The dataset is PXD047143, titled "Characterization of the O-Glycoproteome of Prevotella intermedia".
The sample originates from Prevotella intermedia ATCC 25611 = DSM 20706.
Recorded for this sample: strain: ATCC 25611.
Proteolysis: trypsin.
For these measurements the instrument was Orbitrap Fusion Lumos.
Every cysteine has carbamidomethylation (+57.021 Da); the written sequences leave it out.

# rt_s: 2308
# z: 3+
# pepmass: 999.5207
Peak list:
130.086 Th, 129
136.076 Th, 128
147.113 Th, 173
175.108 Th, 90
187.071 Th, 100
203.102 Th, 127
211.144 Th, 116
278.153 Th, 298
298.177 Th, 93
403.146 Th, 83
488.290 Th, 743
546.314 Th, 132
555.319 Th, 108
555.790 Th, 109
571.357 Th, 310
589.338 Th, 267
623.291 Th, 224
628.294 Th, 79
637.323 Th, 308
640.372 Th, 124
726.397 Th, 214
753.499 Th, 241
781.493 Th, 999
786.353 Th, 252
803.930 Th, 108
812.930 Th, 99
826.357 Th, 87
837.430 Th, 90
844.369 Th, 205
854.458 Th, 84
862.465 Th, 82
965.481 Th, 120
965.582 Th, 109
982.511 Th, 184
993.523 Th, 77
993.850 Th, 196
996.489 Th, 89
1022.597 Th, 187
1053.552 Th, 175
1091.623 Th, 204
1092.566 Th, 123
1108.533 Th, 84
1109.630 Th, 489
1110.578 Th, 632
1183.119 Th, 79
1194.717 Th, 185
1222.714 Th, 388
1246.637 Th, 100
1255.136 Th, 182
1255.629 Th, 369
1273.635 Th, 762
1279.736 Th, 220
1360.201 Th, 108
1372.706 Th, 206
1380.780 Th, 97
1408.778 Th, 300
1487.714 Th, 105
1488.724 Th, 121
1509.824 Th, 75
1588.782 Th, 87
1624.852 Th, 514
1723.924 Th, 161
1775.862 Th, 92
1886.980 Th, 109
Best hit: TTIVRPIPSGSLGETDVYGAQQHTPLMK
Certainty: 0.99
Calculated monoisotopic mass: 2995.5437 Da | Precursor error: -1.1 ppm | Backbone bonds with an ion: 21 of 27 | Measured neutral mass: 2995.540 Da
Interpreted peaks:
* 781.493 = b7
* 1273.635 = y11
* 488.290 = y4
* 1110.578 = y10
* 1624.852 = b16
* 1109.630 = b11
* 1222.714 = b12
* 1255.629 = y11-18
* 571.357 = b5
* 637.323 = y11(2+)
* 1408.778 = b14
* 278.153 = y2
* 589.338 = y5
* 753.499 = a7
* 1279.736 = b13
* 726.397 = y6
* 1372.706 = y12
* 1091.623 = b11-18
* 993.850 = p-17(3+)
* 1022.597 = b10
* 1194.717 = a12
* 982.511 = y8
* 1255.136 = b24(2+)
* 1053.552 = y9
* 147.113 = y1
* 1723.924 = b17
* 546.314 = b11-18(2+)
* 130.086 = y1-17
* 136.076 = immonium Y
* 203.102 = b2
* 640.372 = b13(2+)
* 1092.566 = y10-18
* 965.481 = y8-17
* 211.144 = internal-PI
* 555.790 = y10(2+)
* 965.582 = b9
* 1886.980 = b18
* 1360.201 = b26(2+)
* 555.319 = b11(2+)
* 803.930 = b16-18(2+)
* 187.071 = internal-GE
* 812.930 = b16(2+)
* 1380.780 = a14
* 298.177 = b3-18
* 175.108 = a2
* 837.430 = y7-17
* 1588.782 = y14
* 1108.533 = y21(2+)
* 854.458 = y7
* 403.146 = internal-GETD
* 862.465 = b17(2+)
* 993.523 = p-18(3+)
* 1509.824 = b15